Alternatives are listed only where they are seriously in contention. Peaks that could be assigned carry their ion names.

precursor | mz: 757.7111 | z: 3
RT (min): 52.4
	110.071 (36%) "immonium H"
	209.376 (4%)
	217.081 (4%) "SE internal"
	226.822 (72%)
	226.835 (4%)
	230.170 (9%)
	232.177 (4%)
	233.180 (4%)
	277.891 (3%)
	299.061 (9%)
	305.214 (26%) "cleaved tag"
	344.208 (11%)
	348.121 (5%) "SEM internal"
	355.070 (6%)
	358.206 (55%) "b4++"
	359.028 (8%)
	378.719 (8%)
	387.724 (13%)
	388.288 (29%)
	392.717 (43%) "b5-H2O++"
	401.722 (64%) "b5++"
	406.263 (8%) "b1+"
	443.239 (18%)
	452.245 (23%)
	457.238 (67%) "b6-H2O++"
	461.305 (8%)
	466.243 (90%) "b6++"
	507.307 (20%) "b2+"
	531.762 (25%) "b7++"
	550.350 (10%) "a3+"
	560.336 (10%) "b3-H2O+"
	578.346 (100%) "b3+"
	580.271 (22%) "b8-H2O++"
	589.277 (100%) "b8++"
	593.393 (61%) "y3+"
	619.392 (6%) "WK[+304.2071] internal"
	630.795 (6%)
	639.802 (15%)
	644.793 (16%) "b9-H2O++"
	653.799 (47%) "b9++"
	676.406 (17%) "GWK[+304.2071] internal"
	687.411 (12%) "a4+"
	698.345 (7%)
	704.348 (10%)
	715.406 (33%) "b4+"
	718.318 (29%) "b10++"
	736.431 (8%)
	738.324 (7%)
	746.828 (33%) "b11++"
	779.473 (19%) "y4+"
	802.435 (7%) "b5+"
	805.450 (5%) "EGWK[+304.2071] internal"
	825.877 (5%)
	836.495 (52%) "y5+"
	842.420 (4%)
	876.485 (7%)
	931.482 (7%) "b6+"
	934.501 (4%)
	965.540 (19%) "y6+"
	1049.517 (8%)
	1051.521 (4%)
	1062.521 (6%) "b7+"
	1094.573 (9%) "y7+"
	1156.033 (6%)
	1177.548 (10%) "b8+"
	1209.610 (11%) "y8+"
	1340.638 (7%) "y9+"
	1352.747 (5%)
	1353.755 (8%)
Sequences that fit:
1. [+304.2071]-TTAHSEMDEEGWK[+304.2071]AA (prob. 99%)
Modifications: a TMTpro tag on the N-terminus and a TMTpro tag on K13 | Chemical formula: C85[13C]14H153N21[15N]4O33S | Theoretical neutral mass: 2270.1134 Da | Error: -0.9 ppm | Bond coverage: 12 of 14 | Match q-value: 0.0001 | Source protein: Methyl-accepting chemotaxis protein (mcp, Q6MNZ1) | Location: 620-634 | Observed mass: 2270.111 Da | Residues the ladder does not order: K13-A15

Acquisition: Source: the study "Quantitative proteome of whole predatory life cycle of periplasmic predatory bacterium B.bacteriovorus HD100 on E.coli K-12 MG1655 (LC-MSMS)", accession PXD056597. Taxon: Bdellovibrio bacteriovorus HD100. Experimental condition: strain: HD100 and K-12 MG1655; material: cell pellet; genotype: wild type; medium: Ca/HEPES buffer. Cleavage enzyme: trypsin. Instrument | Orbitrap Fusion Lumos.